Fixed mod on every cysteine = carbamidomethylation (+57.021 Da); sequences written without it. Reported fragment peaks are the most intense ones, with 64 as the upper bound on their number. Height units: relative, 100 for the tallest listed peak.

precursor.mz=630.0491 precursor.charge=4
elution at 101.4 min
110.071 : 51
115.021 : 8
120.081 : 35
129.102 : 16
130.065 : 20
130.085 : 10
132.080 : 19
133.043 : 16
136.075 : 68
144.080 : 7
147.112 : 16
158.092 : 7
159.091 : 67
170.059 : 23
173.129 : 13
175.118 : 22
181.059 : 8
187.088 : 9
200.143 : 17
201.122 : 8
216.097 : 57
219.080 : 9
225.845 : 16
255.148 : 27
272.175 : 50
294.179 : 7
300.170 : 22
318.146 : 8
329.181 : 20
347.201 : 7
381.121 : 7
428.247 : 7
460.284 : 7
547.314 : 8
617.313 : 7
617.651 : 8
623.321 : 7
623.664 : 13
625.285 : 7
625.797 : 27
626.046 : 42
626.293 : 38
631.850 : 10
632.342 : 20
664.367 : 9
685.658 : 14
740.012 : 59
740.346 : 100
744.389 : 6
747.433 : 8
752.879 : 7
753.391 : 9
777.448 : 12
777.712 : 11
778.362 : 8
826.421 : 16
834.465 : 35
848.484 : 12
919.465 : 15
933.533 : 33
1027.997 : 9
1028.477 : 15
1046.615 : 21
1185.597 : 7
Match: WLYGCWFYRPNETFHLATR
Chance of being right: 0.99
PTMs: only the fixed ones
Theoretical neutral mass: 2516.1848 Da
Taxon: Homo sapiens
Precursor neutral mass: 2516.167 Da
Stretches of unproven order: G4-C5, Y8-R9, P10-H15, A17-T18
Interpreted peaks: 110.071 = imm H | 120.081 = imm F | 133.043 = imm C(cam) | 136.075 = imm Y | 158.092 = y(1)-17 | 159.091 = imm W | 175.118 = y(1) | 272.175 = a(2) | 300.170 = b(2) | 347.201 = y(3) | 381.121 = internal-YGC | 460.284 = y(4) | 625.797 = precursor-17^4 | 626.046 = precursor-17^4+i | 626.293 = precursor-17^4+2i | 685.658 = y(16)^3 | 740.012 = y(17)^3 | 740.346 = y(17)^3+i | 752.879 = y(12)^2 | 777.712 = y(18)^3 | 826.421 = y(13)^2 | 919.465 = y(14)^2 | 1027.997 = y(16)^2 | 1185.597 = y(10)

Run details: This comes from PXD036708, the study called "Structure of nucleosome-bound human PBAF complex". Sample: Homo sapiens. Recorded for this sample: strain: Expi293F; material: purified recombinant PBAF complex bound to acetylated nucleosome; treatment: DSS cross-linking with ADP-BeF3. The digest was prepared with trypsin. Mass spectrometer: Q Exactive. Fragmentation method: HCD.